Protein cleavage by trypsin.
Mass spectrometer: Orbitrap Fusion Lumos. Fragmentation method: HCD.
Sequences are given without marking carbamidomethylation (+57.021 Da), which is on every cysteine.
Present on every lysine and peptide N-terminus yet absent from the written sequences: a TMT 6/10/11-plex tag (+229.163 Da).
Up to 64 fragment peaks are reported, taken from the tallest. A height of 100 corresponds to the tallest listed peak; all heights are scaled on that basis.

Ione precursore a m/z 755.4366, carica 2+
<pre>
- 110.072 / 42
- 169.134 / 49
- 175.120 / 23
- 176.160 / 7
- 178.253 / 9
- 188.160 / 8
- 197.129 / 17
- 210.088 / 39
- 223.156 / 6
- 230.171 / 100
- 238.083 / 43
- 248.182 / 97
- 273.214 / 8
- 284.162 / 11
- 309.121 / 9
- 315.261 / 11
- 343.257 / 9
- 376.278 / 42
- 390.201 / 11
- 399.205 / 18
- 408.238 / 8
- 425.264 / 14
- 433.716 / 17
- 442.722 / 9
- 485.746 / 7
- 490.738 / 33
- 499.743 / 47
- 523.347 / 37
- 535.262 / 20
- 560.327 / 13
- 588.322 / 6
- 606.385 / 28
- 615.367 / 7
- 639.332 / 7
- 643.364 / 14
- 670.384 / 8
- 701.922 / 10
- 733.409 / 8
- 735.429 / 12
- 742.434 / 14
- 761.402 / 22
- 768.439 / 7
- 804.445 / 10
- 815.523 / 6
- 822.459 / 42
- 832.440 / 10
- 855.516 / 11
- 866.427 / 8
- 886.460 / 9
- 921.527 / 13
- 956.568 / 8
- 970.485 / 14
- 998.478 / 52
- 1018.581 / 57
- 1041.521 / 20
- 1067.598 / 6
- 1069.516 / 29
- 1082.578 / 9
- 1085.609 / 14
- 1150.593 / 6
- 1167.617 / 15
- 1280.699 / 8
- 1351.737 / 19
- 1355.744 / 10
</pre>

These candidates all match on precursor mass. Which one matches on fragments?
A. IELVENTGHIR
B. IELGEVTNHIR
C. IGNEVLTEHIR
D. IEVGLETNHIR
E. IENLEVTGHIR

Answer: C

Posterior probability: 99%
Assignments:
y1: 175.120
y3: 425.264
y6: 768.439
y10: 1167.617
b1: 343.257
b4: 643.364
b5: 742.434
b6: 855.516
b7: 956.568
b8: 1085.609
y3-NH3: 408.238
y10-NH3: 1150.593
b8-H2O: 1067.598
a1: 315.261
a4: 615.367
imm. H: 110.072
whole tag: 230.171